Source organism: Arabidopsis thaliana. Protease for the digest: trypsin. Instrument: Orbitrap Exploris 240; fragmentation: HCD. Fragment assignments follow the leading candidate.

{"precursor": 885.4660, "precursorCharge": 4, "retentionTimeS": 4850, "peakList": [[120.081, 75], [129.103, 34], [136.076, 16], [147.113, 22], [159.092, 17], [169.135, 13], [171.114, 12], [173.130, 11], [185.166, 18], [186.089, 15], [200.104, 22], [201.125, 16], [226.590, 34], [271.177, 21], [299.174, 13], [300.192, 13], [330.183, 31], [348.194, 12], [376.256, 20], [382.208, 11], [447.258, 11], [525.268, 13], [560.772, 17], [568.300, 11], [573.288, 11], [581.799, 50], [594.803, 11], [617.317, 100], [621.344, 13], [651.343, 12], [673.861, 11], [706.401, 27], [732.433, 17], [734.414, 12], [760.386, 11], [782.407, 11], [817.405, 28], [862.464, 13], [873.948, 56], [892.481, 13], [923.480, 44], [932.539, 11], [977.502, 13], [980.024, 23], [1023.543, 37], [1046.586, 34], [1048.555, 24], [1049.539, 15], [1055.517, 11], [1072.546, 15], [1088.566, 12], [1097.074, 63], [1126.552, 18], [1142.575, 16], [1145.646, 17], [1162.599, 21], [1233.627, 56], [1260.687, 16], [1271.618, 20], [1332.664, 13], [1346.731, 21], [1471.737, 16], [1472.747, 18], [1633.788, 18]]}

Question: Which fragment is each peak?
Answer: y_1 (147.113), y_3 (376.256), y_6 (732.433), y_8 (932.539), y_9 (1046.586), y_10 (1145.646), y_11 (1260.687), y_14 (1633.788), y_14++ (817.405), y_15++ (873.948), y_16++ (923.480), y_17++ (980.024), y_18++ (1023.543), y_19++ (1097.074), y_31+++ (1142.575), b_2 (171.114), b_6 (621.344), b_7 (734.414), b_9 (977.502), b_10 (1048.555), b_11 (1162.599), b_11++ (581.799), b_12 (1233.627), b_12++ (617.317), b_13 (1346.731), b_13++ (673.861), y_1-H2O (129.103), y_19-NH3++ (1088.566), b_11-NH3++ (573.288), b_15-NH3++ (782.407), int SL-CO (173.130), int AN (186.089), int SL (201.125), int NAI (299.174), int SLV (300.192), int IFS-H2O (330.183), int IFS (348.194), Imm-F (120.081)

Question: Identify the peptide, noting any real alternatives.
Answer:
1. LGLAEHIQDANAIFSLVLDEEDVNSIQEVTKK, probability 0.99

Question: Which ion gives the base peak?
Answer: That's b_12++ at m/z 617.317, in other words the first 12 residues (LGLAEHIQDANA), charge 2+.

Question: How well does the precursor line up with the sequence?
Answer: The calculated m/z equals 885.4623; accordingly, the error equals +4.1 ppm.